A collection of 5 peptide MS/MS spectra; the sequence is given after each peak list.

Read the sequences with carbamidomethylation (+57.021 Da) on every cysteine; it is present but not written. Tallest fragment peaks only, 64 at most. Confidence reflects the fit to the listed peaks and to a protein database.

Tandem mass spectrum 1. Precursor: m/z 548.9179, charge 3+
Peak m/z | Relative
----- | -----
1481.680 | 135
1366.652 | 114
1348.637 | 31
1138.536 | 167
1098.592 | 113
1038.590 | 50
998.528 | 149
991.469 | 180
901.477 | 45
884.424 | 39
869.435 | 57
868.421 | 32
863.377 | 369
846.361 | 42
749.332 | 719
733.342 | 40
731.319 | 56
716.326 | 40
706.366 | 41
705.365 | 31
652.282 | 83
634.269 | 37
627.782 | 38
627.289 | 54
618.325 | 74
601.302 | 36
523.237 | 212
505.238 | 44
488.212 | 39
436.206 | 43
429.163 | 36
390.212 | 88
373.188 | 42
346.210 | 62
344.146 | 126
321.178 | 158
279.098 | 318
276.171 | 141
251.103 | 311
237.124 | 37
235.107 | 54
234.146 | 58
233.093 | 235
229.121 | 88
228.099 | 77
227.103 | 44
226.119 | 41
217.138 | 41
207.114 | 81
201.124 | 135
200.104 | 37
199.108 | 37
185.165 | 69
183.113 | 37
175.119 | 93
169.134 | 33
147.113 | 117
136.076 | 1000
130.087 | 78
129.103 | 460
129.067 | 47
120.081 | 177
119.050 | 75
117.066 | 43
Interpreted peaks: y1 +K = 147.113 | y2 +S = 234.146 | y3 +S = 321.178 | y4 +D = 436.206 | y5 +S = 523.237 | y6 +E = 652.282 | y7 +P = 749.332 | y8 +N = 863.377 | y9 +K = 991.469 | y10 +F = 1138.536 | y11^2 +D = 627.289 | y12 +L = 1366.652 | y13 +D = 1481.680 | b2 +YD = 279.098 | y1-H2O = 129.103 | y1-NH3 = 130.087 | y6-H2O = 634.269 | y7-H2O = 731.319 | y12-H2O = 1348.637 | a2 = 251.103 | internal PE-CO = 199.108 | internal DL-CO = 201.124 | internal PE = 227.103 | internal DL = 229.121 | internal FK = 276.171 | internal DLD = 344.146 | internal FKN = 390.212 | internal PESD = 429.163 | Imm-F = 120.081 | Imm-Y = 136.076
Ranking:
* YDLDFKNPESDSSK (99%)
Precursor error: +0.2 ppm | Explained intensity: 73% | Order not fixed by the main ion series: none

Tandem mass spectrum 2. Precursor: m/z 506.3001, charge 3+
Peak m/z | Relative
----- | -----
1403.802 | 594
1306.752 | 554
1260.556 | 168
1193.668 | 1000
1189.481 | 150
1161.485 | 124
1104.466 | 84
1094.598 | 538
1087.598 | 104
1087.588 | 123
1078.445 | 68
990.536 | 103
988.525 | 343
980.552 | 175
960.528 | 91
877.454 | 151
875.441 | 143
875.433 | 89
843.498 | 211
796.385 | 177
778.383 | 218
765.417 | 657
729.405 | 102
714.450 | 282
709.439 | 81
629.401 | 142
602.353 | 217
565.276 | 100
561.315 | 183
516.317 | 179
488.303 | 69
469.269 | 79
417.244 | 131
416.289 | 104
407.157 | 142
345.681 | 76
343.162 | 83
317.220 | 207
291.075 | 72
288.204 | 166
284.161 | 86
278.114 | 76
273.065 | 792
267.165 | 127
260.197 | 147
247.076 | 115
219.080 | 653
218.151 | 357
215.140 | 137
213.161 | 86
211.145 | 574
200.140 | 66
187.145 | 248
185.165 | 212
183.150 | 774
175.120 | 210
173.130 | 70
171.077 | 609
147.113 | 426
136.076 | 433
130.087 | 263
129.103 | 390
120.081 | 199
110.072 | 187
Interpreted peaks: y1 +K = 147.113 | y2 +A = 218.151 | y3 +V = 317.220 | y4 +V = 416.289 | y8 = 714.450 | y9 +E = 843.498 | y10 +H = 980.552 | y12 +GG = 1094.598 | y13 +V = 1193.668 | y14 +L = 1306.752 | y15 +P = 1403.802 | b2 +LP = 211.145 | b11 = 988.525 | y1-H2O = 129.103 | y1-NH3 = 130.087 | y2-H2O = 200.140 | a2 = 183.150 | a11 = 960.528 | internal LV-CO = 185.165 | internal LV = 213.161 | internal PLVGGH = 561.315 | Imm-H = 110.072
Ranking:
* LPLVGGHEGAGIVVAK (99%)
Precursor error: +0.8 ppm | Explained intensity: 49% | Order not fixed by the main ion series: G9-G11

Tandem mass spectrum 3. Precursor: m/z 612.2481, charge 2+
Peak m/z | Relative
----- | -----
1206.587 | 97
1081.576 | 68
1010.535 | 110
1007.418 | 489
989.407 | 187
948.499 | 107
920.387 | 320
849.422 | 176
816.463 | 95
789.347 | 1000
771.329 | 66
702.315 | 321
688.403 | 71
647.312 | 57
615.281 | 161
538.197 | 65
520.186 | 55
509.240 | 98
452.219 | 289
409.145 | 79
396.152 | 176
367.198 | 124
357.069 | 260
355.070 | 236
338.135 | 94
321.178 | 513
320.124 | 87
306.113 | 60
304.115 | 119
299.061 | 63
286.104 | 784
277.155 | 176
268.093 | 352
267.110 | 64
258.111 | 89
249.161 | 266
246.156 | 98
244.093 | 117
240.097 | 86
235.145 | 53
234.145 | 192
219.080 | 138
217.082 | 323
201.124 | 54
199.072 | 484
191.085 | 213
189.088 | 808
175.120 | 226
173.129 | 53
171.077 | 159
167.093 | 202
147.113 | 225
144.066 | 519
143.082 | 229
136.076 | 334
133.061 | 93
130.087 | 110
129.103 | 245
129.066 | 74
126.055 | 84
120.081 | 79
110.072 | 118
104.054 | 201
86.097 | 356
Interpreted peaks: y1 +K = 147.113 | y2 +S = 234.145 | y3 +S = 321.178 | y4 +M = 452.219 | y5 +Y = 615.281 | y6 +S = 702.315 | y7 +S = 789.347 | y8 +M = 920.387 | y9 +S = 1007.418 | b2 +DT = 217.082 | b3 +S = 304.115 | y1-H2O = 129.103 | y1-NH3 = 130.087 | y7-H2O = 771.329 | y9-H2O = 989.407 | b2-H2O = 199.072 | b3-H2O = 286.104 | a2 = 189.088 | internal SM-CO = 191.085 | internal SM = 219.080 | internal SMS = 306.113 | internal SSY-H2O = 320.124 | internal SSY = 338.135 | Imm-M = 104.054 | Imm-Y = 136.076
Ranking:
* DTSMSSYMSSK (99%)
Precursor error: -2.4 ppm | Explained intensity: 59% | Order not fixed by the main ion series: D1-T2

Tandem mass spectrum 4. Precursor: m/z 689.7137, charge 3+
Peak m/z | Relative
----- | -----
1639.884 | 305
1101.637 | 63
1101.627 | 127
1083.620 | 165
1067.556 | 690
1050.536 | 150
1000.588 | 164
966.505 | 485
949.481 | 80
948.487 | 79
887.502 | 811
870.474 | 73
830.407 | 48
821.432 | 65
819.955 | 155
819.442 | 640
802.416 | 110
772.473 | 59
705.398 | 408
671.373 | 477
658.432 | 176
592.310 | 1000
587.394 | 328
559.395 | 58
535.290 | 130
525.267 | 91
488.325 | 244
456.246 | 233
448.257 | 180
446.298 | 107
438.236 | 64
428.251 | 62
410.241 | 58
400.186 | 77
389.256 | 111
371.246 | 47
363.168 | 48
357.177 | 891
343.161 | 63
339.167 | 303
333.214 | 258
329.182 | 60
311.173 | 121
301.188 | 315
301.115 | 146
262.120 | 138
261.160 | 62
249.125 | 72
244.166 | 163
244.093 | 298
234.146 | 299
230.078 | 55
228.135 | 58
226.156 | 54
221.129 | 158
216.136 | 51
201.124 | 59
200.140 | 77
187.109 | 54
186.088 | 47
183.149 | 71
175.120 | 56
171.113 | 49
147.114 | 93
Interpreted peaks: y1 +K = 147.114 | y2 +P = 244.166 | y3 +G = 301.188 | y4 +F = 448.257 | y5 +S = 535.290 | y6 +G = 592.310 | y7 +I = 705.398 | y8 +N = 819.442 | y9 +F = 966.505 | y10 +T = 1067.556 | b3 +KFI = 389.256 | b4 +V = 488.325 | b5 +V = 587.394 | b6 +A = 658.432 | b7 +N = 772.473 | b8 +D = 887.502 | b9 +I = 1000.588 | b10 +T = 1101.627 | y2-H2O = 226.156 | y8-NH3 = 802.416 | y9-NH3 = 949.481 | y10-NH3 = 1050.536 | b3-H2O = 371.246 | b8-NH3 = 870.474 | b10-H2O = 1083.620 | a5 = 559.395 | internal VA = 171.113 | internal AN = 186.088 | internal NI-CO = 200.140 | internal TF-CO = 221.129 | internal NI = 228.135 | internal ND = 230.078 | internal TF = 249.125 | internal FI = 261.160 | internal FN = 262.120 | internal AND = 301.115 | internal NDI = 343.161 | internal TFN = 363.168 | internal VAND = 400.186
Ranking:
* KFIVVANDITFNIGSFGPK (99%)
Precursor error: -0.4 ppm | Explained intensity: 65% | Order not fixed by the main ion series: K1-I3

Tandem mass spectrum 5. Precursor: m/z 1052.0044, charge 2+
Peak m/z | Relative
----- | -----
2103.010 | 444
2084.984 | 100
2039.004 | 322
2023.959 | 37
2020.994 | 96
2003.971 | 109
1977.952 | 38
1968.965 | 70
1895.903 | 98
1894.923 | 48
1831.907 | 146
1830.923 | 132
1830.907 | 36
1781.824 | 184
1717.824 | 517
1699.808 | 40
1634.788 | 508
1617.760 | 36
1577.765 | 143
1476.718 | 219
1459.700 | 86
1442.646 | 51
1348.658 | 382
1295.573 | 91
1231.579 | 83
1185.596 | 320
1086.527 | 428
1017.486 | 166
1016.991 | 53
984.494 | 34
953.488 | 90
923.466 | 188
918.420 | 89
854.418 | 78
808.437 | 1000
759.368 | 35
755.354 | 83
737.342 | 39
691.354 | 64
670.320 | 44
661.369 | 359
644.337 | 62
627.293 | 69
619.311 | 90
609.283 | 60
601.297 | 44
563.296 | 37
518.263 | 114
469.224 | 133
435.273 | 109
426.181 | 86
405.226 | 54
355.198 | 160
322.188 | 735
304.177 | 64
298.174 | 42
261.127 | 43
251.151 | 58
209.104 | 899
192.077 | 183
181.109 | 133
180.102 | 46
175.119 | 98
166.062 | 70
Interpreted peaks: y1 +R = 175.119 | y3 +LF = 435.273 | y5 +PE = 661.369 | y6 +F = 808.437 | y7 +D = 923.466 | y8 +Y = 1086.527 | y9 +V = 1185.596 | y10 +Y = 1348.658 | y11 +Q = 1476.718 | y12 +T = 1577.765 | y13 +G = 1634.788 | y15 +LM[Oxidation] = 1894.923 | b2 +AH = 209.104 | b3 +L = 322.188 | b4 +M[Oxidation] = 469.224 | b6 +GT = 627.293 | b7 +Q = 755.354 | b8 +Y = 918.420 | b9 +V = 1017.486 | b11 +YD = 1295.573 | b12 +F = 1442.646 | b15 +PEL = 1781.824 | y5-NH3 = 644.337 | y11-NH3 = 1459.700 | y13-NH3 = 1617.760 | y14-CH4SO = 1717.824 | y15-CH4SO = 1830.907 | b3-H2O = 304.177 | b4-CH4SO = 405.226 | b6-CH4SO = 563.296 | b6-H2O = 609.283 | b7-CH4SO = 691.354 | b7-H2O = 737.342 | b8-CH4SO = 854.418 | b9-CH4SO = 953.488 | b11-CH4SO = 1231.579 | a2 = 181.109 | p = 2103.010 | internal HL = 251.151 | internal LM[Oxidation] = 261.127
Ranking:
* AHLM[Oxidation]GTQYVYDFPELFR (99%)
Precursor error: +0.5 ppm | Explained intensity: 79% | Order not fixed by the main ion series: A1-H2, P13-E14

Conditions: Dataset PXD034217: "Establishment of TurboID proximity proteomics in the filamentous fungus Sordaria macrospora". Taxonomy: Sordaria macrospora. Recorded for this sample: material: mycelium; medium: Sordaria Westergaard's medium with 50 nM biotin and 40 mg/L arginine; time: 4 days growth; treatment: biotin boost 10 µM, 30 min; extract: biotin affinity purification (Strep-Tactin). Proteins were digested with trypsin. Run on Q Exactive HF. Multiply charged fragments may be listed at their singly charged m/z, since the data were charge-deconvoluted.